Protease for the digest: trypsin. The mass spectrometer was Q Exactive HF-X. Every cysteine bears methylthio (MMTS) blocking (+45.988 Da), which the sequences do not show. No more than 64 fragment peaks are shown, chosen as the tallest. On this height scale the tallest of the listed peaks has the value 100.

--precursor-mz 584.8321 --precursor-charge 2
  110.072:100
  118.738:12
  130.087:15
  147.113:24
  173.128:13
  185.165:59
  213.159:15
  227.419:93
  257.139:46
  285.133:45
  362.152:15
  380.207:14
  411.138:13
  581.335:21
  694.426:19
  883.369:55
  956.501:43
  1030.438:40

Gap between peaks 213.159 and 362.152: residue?
The residue mass of cysteine (C) with methylthio (MMTS) blocking is 148.997, which matches the gap of 148.993.

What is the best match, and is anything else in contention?
1. VICILSHPIK	0.99

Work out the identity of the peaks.
110.072 imm(H), 130.087 y1-NH3, 147.113 y1, 185.165 a2, 213.159 b2, 362.152 b3, 581.335 y5, 694.426 y6, 956.501 y8

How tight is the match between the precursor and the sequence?
The calculated m/z equals 584.8327; accordingly, the error equals -1.0 ppm.